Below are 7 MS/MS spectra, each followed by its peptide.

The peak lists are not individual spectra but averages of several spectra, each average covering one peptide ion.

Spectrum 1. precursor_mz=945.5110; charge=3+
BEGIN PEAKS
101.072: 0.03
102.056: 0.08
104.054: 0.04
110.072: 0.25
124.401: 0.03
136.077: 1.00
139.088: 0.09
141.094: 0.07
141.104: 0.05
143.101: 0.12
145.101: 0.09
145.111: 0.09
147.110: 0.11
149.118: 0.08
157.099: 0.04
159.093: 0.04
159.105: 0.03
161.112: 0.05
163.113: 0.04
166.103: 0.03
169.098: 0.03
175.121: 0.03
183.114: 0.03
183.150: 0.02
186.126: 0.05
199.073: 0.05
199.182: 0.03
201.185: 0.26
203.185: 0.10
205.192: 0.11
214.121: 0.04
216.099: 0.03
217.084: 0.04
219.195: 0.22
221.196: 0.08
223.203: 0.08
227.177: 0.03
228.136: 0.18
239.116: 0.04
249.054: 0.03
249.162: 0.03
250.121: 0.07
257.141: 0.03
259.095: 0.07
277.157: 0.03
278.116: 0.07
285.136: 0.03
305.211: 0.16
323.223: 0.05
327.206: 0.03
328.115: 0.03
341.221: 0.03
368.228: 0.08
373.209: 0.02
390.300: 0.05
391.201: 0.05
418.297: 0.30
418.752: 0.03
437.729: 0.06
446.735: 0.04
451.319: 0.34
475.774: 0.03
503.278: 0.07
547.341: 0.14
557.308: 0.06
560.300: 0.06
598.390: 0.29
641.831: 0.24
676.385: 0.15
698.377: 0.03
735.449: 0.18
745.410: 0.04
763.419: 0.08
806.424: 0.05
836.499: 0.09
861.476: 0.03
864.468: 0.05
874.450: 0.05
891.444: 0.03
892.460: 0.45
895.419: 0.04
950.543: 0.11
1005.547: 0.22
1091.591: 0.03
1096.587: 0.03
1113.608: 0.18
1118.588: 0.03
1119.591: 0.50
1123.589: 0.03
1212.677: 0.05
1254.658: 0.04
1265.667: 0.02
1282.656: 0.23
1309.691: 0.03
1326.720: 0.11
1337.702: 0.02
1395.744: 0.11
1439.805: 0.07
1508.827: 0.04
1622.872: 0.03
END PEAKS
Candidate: (itraq8)-IEESEINYLLNVYNTHFK(itraq8) 99%
Interpreted peaks: {"imm(E)": 102.056, "imm(H)": 110.072, "imm(Y)": 136.077, "internal NV-CO": 186.126, "internal ES-H2O": 199.073, "internal LL-CO": 199.182, "internal NV": 214.121, "internal NT": 216.099, "internal ES": 217.084, "internal LL": 227.177, "internal IN": 228.136, "internal TH": 239.116, "internal YL-CO": 249.162, "internal NY-CO": 250.121, "internal HF-CO": 257.141, "internal EE": 259.095, "internal YL": 277.157, "internal NY": 278.116, "internal HF": 285.136, "intact tag": 305.211, "internal LNV": 327.206, "internal LLN": 341.221, "y3^2+": 368.228, "a1": 390.300, "internal INY": 391.201, "b1": 418.297, "y4^2+": 418.752, "y1": 451.319, "y5^2+": 475.774, "b2": 547.341, "y6^2+": 557.308, "y2": 598.390, "b3": 676.385, "y3": 735.449, "b4-H2O": 745.410, "b4": 763.419, "y17^3+": 806.424, "y4": 836.499, "a5": 864.468, "b5-H2O": 874.450, "b5": 892.460, "y5": 950.543, "b6": 1005.547, "a7": 1091.591, "y6-NH3": 1096.587, "y6": 1113.608, "b7": 1119.591, "y7": 1212.677, "a8": 1254.658, "b8": 1282.656, "y8-NH3": 1309.691, "y8": 1326.720, "b9": 1395.744, "y9": 1439.805, "b10": 1508.827, "b11": 1622.872}

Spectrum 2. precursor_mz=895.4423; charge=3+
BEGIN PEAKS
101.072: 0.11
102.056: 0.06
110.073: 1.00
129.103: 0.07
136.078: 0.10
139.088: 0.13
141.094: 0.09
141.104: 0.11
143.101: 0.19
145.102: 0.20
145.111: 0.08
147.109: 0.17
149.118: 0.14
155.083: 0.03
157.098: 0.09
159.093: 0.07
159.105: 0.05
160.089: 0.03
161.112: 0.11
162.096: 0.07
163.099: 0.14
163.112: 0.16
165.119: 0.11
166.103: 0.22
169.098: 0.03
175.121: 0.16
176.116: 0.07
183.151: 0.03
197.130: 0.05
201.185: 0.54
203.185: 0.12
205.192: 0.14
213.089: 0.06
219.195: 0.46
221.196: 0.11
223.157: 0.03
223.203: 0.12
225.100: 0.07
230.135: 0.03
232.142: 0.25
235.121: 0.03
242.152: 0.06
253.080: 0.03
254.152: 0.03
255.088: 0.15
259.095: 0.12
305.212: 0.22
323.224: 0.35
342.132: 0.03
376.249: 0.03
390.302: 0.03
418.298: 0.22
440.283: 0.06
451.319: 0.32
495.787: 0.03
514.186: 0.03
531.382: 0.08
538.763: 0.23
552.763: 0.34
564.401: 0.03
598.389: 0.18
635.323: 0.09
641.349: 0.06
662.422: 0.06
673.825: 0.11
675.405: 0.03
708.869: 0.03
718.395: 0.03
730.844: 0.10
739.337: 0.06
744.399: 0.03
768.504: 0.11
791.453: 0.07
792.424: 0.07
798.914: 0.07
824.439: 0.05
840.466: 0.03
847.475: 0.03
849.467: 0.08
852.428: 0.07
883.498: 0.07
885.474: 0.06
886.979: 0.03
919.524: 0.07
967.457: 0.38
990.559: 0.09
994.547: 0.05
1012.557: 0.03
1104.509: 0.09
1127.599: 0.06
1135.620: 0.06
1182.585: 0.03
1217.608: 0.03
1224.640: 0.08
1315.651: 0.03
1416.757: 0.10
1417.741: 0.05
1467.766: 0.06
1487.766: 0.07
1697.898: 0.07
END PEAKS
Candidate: (itraq8)-C(pyrocam)FSGIDHIENPDEDGIFK(itraq8) 99%
Interpreted peaks: {"imm(E)": 102.056, "imm(H)": 110.073, "intact tag": 305.212, "internal PDE": 342.132, "y4-NH3^2+": 376.249, "y1": 451.319, "internal PDEDG": 514.186, "b7^2+": 552.763, "y2": 598.389, "b9^2+": 673.825, "b10^2+": 730.844, "b4": 739.337, "y4": 768.504, "a5": 824.439, "b5": 852.428, "b6": 967.457, "y6-H2O": 994.547, "y6": 1012.557, "b7": 1104.509, "y7": 1127.599, "b8": 1217.608, "y8": 1224.640, "y10": 1467.766}

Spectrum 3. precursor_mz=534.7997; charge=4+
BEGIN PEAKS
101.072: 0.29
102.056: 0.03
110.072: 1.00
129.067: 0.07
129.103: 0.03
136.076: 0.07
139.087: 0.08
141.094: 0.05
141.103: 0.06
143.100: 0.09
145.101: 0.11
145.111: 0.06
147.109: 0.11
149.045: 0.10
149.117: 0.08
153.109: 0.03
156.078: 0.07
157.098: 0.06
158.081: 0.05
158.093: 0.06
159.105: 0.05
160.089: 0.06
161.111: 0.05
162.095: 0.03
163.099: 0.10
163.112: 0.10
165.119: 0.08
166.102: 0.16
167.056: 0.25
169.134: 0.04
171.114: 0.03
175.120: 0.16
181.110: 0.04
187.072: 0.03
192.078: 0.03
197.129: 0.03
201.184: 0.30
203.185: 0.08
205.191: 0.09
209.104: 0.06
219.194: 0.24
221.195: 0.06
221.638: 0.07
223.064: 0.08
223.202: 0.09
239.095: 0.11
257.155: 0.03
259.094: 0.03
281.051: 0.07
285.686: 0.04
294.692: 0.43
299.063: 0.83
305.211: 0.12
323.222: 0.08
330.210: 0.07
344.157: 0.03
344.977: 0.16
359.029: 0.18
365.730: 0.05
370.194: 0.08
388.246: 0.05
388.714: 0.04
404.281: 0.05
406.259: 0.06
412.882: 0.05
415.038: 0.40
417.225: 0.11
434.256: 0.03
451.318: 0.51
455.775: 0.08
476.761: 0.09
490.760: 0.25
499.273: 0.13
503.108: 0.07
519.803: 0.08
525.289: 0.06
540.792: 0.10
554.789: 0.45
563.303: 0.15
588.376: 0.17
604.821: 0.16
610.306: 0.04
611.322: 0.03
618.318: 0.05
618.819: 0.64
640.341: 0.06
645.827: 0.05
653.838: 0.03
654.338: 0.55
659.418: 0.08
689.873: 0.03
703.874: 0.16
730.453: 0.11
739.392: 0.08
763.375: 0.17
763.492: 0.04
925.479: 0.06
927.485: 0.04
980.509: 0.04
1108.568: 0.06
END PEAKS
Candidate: (itraq8)-ERGEGFQQAVAAHK(itraq8) 99%
Interpreted peaks: {"imm(Q)": 101.072, "imm(E)": 102.056, "imm(H)": 110.072, "y2^2+": 294.692, "intact tag": 305.211, "y3^2+": 330.210, "y4^2+": 365.730, "b4^2+": 388.714, "a1": 406.259, "b5^2+": 417.225, "b1": 434.256, "y1": 451.318, "b6^2+": 490.760, "b7^2+": 554.789, "y2": 588.376, "b8-NH3^2+": 610.306, "b8^2+": 618.819, "b9-NH3^2+": 645.827, "b9^2+": 654.338, "y3": 659.418, "b10^2+": 703.874, "y4": 730.453, "b11^2+": 739.392, "b6": 980.509, "b7": 1108.568}

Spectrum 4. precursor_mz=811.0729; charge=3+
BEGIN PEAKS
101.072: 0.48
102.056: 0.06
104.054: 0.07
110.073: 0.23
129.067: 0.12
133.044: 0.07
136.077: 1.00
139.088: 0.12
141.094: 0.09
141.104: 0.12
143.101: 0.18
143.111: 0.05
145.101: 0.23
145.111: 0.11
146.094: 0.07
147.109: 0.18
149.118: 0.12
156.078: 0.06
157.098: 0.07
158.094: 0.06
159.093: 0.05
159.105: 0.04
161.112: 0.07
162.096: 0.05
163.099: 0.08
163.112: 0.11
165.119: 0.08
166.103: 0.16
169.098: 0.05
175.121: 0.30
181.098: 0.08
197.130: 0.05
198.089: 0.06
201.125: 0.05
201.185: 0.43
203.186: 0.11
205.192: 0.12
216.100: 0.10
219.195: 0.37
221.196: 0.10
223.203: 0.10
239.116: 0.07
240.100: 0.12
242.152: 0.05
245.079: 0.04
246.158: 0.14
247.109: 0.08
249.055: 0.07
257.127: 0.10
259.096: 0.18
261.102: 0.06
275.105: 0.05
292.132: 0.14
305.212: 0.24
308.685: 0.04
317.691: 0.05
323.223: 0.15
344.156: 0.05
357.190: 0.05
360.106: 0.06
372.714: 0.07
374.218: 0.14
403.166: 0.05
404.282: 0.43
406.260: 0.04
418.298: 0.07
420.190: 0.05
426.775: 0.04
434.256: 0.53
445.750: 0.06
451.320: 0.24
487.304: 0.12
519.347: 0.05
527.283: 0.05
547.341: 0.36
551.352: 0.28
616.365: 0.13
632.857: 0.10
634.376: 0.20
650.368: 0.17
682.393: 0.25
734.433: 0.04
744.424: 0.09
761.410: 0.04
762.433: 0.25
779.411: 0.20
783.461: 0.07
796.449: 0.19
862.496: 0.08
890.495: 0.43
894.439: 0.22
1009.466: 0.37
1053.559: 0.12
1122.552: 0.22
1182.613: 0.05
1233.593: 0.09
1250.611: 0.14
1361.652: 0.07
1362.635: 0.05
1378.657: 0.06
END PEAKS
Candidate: (itraq8)-ELSQQYQQLDDEYLQAR 99%
Interpreted peaks: {"imm(Q)": 101.072, "imm(E)": 102.056, "imm(Y)": 136.077, "y1-NH3": 158.094, "y1": 175.121, "y2": 246.158, "intact tag": 305.212, "internal SQQ": 344.156, "y3-NH3": 357.190, "internal DDE": 360.106, "y3": 374.218, "a1": 406.260, "internal QQY": 420.190, "b1": 434.256, "y4": 487.304, "a2": 519.347, "b2": 547.341, "b3-H2O": 616.365, "b3": 634.376, "y5": 650.368, "a4": 734.433, "b4-H2O": 744.424, "b4": 762.433, "y6": 779.411, "a5": 862.496, "b5": 890.495, "y7": 894.439, "y8": 1009.466, "b6": 1053.559, "y9": 1122.552, "y10-NH3": 1233.593, "y10": 1250.611, "y11-NH3": 1361.652, "y11-NH3 isotope": 1362.635}

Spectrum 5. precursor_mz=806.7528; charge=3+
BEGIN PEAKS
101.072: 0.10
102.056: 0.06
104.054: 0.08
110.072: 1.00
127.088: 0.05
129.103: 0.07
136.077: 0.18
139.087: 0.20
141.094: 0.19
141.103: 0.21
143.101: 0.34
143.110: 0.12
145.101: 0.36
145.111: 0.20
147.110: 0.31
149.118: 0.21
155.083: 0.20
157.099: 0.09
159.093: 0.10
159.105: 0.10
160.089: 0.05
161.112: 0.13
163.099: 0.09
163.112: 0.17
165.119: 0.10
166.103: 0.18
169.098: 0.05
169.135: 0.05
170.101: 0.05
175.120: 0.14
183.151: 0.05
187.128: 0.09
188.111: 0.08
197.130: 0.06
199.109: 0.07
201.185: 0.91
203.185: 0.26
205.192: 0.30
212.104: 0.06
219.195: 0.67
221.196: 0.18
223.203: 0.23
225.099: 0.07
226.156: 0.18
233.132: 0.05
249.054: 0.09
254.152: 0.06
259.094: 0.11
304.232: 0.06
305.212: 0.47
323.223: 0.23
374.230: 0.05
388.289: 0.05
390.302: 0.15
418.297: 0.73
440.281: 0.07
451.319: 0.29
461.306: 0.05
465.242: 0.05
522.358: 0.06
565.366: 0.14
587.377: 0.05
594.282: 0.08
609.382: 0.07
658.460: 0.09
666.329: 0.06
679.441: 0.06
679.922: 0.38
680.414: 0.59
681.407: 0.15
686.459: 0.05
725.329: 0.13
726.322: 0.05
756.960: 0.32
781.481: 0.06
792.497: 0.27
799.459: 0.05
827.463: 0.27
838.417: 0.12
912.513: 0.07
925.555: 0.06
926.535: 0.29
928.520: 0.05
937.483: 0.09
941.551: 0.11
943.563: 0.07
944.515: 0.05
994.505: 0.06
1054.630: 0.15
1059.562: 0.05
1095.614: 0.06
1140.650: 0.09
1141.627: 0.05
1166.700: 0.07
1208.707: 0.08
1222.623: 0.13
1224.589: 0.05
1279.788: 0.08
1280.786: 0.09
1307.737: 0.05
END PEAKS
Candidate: (itraq8)-C(cam)EMIVGIDHFMTASAK(itraq8) 99%
Interpreted peaks: {"imm(E)": 102.056, "imm(M)": 104.054, "imm(H)": 110.072, "y1^2+": 226.156, "intact tag": 305.212, "y1": 451.319, "b1": 465.242, "y2": 522.358, "b2": 594.282, "y3": 609.382, "y4": 680.414, "y4 isotope": 681.407, "b3": 725.329, "b3 isotope": 726.322, "y5": 781.481, "b4": 838.417, "y6": 912.513, "b5": 937.483, "b6": 994.505, "y7": 1059.562, "b8": 1222.623}

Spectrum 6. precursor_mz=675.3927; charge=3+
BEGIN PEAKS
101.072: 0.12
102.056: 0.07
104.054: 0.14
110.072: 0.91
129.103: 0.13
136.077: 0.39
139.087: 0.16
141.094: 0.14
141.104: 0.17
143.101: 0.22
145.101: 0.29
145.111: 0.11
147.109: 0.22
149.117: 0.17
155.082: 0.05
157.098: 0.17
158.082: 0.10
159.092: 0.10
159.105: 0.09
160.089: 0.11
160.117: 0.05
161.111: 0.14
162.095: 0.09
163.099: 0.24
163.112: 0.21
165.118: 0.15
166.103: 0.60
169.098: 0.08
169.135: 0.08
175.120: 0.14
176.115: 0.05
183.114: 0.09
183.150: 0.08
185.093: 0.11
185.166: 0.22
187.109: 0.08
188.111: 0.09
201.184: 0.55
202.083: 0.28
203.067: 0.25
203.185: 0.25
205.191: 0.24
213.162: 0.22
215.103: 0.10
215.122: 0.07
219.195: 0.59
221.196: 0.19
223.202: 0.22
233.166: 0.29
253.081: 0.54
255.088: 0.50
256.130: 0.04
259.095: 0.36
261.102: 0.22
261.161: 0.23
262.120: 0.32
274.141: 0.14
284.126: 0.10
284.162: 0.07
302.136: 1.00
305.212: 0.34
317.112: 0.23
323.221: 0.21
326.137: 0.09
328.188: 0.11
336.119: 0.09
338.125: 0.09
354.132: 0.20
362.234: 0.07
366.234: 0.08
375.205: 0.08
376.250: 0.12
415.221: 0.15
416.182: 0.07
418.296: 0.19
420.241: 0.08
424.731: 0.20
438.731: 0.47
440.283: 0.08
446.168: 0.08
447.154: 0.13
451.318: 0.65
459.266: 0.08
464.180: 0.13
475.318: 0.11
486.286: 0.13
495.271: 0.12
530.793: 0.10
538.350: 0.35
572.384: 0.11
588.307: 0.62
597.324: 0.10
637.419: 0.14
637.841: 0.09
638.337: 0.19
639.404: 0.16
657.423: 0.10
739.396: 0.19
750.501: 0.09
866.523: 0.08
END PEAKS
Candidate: (itraq8)-FGETHLADVLVSK(itraq8) 99%
Interpreted peaks: {"imm(E)": 102.056, "imm(H)": 110.072, "y2-NH3^2+": 261.161, "intact tag": 305.212, "internal DVL": 328.188, "b5^2+": 438.731, "y1": 451.318, "b6^2+": 495.271, "b7^2+": 530.793, "y2": 538.350, "b8^2+": 588.307, "y3": 637.419, "b9^2+": 637.841, "b3": 638.337, "b4": 739.396, "y4": 750.501}

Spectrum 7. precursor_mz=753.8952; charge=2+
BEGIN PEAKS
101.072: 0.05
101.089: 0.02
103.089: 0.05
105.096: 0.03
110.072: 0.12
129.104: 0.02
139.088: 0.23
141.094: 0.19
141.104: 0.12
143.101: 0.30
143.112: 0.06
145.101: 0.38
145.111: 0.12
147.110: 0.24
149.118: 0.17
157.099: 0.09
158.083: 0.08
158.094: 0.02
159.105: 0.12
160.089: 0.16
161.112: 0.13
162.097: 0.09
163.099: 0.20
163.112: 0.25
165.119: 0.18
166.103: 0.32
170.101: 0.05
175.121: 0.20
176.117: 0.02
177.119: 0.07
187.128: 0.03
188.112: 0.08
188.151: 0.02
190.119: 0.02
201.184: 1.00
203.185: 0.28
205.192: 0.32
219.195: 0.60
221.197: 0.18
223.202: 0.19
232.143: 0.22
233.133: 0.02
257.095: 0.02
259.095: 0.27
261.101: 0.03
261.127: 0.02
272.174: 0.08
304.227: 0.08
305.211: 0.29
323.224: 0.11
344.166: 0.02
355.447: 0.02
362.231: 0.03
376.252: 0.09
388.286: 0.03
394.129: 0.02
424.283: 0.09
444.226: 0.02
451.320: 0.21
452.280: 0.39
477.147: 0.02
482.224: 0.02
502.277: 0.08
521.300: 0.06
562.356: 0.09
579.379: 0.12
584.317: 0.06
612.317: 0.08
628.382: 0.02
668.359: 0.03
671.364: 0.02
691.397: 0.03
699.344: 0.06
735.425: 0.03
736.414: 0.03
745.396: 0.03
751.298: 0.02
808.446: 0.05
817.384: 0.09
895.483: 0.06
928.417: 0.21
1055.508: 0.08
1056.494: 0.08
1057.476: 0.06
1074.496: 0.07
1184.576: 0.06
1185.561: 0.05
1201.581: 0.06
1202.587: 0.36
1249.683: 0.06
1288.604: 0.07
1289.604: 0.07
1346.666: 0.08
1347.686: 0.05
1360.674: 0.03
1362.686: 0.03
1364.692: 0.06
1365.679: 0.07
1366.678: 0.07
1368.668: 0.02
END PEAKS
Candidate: (itraq8)-FC(cam)SGGDQK(itraq8) 90%
Interpreted peaks: {"imm(Q)": 101.072, "intact tag": 305.211, "a1": 424.283, "y1": 451.320, "b1": 452.280, "y2-NH3": 562.356, "y2": 579.379, "a2": 584.317, "b2": 612.317, "a3": 671.364, "b3": 699.344, "p-NH3^2+": 745.396, "y5": 808.446, "y6": 895.483, "b6": 928.417, "y7": 1055.508, "b7": 1056.494}

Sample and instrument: Sample source (organism): Escherichia coli. The fragmentation method was HCD.